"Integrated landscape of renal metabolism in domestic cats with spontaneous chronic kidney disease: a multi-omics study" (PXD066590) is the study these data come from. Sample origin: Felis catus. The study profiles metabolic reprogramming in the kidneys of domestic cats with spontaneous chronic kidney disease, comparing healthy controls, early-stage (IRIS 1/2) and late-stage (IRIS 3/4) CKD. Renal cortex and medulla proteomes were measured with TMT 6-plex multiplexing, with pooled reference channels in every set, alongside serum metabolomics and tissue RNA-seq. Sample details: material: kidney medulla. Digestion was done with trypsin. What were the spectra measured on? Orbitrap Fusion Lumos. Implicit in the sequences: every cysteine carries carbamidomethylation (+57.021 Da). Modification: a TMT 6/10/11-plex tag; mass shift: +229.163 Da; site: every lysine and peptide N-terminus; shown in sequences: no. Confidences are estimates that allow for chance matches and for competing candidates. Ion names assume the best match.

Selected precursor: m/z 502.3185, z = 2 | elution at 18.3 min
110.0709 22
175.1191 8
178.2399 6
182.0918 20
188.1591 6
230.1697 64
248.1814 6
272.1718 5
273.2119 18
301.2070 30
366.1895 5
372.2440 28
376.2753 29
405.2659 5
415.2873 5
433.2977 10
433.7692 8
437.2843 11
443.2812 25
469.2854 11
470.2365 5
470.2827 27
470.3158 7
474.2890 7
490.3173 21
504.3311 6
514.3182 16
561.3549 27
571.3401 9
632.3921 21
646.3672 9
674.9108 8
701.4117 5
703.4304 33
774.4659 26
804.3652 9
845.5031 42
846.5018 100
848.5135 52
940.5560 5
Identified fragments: 376.2753: y(1); 433.2977: y(2); 490.3173: y(3); 561.3549: y(4); 632.3921: y(5); 703.4304: y(6); 301.2070: b(1); 372.2440: b(2); 443.2812: b(3); 514.3182: b(4); 571.3401: b(5); 273.2119: a(1); 415.2873: a(3); 230.1697: whole tag
Candidate peptides:
* AAAAGGK: near certain
Modifications: only the fixed ones
Chemical formula: C38[13C]8H80N10[15N]2O12
Theoretical neutral mass: 1002.6228 Da
Mass error: -0.3 ppm
Cleavages seen: 6 of 6
Order not shown by the fragments: none